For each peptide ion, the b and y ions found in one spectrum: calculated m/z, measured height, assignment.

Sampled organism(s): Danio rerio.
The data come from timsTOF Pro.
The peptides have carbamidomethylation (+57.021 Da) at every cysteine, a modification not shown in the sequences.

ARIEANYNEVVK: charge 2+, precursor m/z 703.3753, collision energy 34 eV
246.1812 38 y2
345.2496 54 y3
470.2722 30 b4
474.2922 50 y4
541.3093 89 b5
588.3351 53 y5
655.3522 70 b6
818.4155 12 b7
865.4414 12 y7
936.4785 15 y8
1061.5011 14 b9
1160.5695 49 b10
1259.6378 100 b11

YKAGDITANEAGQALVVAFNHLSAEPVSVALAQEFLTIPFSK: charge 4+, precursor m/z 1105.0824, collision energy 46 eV
381.2133 32 y3
478.2660 100 y4
591.3501 12 y5
648.3351 57 b6
660.3149 52 b13++
692.3978 12 y6
695.8335 46 b14++
697.3900 66 y12++
752.3755 55 b15++
886.9625 61 b18++
952.5502 29 y8
1081.5928 30 y9
1142.5897 57 b22++
1209.6514 12 y10
1221.6243 51 b24++
1286.1455 30 b25++
1569.3169 27 b31++

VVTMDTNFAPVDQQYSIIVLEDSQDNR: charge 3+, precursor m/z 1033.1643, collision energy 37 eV
289.1619 47 y2
300.1918 60 b3
404.1888 61 y3
431.2323 10 b4
488.7202 57 y8++
532.2474 53 y4
538.2543 41 y9++
546.2592 34 b5
619.2794 68 y5
647.3069 23 b6
651.3384 48 y11++
694.8544 36 y12++
734.3064 39 y6
761.3498 10 b7
776.3861 26 y13++
840.4154 50 y14++
863.3489 95 y7
904.4447 39 y15++
908.4182 59 b8
961.9581 32 y16++
976.4330 74 y8
979.4553 100 b9
1060.0188 89 y18++
1075.5015 28 y9
1076.5081 46 b10
1095.5374 33 y19++
1175.5765 10 b11
1188.5854 37 y10
1301.6696 29 y11

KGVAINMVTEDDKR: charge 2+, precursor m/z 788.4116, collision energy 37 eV
285.1921 53 b3
303.2139 100 y2
356.2292 34 b4
418.2408 62 y3
469.3133 48 b5
533.2678 52 y4
583.3562 36 b6
662.3104 30 y5
714.3967 17 b7
763.3581 34 y6
813.4651 8 b8
862.4265 37 y7
914.5128 16 b9
993.4670 19 y8
1043.5554 36 b10
1107.5099 39 y9
1220.5940 27 y10
1273.6093 9 b12
1447.7209 9 y13

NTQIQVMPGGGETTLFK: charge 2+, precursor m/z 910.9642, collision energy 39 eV
294.1812 22 y2
344.1565 61 b3
407.2653 36 y3
457.2405 60 b4
508.3130 9 y4
585.2991 95 b5
609.3607 37 y5
684.3675 100 b6
738.4033 12 y6
795.4247 34 y7
815.4080 52 b7
852.4462 9 y8
909.4677 21 y9
912.4608 89 b8
969.4822 35 b9
1006.5204 73 y10
1137.5609 30 y11
1236.6293 12 y12

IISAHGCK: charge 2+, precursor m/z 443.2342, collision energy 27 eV
147.1128 26 y1
227.1754 17 b2
307.1435 19 y2
314.2074 9 b3
364.1649 28 y3
501.2238 25 y4
572.2609 56 y5
659.2930 100 y6
772.3770 26 y7

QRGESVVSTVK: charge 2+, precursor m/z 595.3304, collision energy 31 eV
246.1812 22 y2
285.1670 29 b2
342.1884 29 b3
347.2289 12 y3
434.2609 63 y4
471.2310 25 b4
533.3293 46 y5
558.2631 24 b5
632.3978 6 y6
657.3315 100 b6
719.4298 7 y7
756.3999 37 b7
843.4319 49 b8
848.4724 9 y8
905.4938 36 y9
944.4796 20 b9
1043.5480 35 b10

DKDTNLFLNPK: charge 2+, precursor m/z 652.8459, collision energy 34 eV
244.1292 40 b2
244.1656 41 y2
358.2085 52 y3
359.1561 100 b3
460.2038 34 b4
471.2926 23 y4
574.2467 19 b5
618.3610 33 y5
687.3308 33 b6
731.4450 27 y6
834.3992 23 b7
845.4880 31 y7
946.5356 25 y8
947.4833 25 b8
1061.5262 18 b9
1061.5626 21 y9
1189.6576 8 y10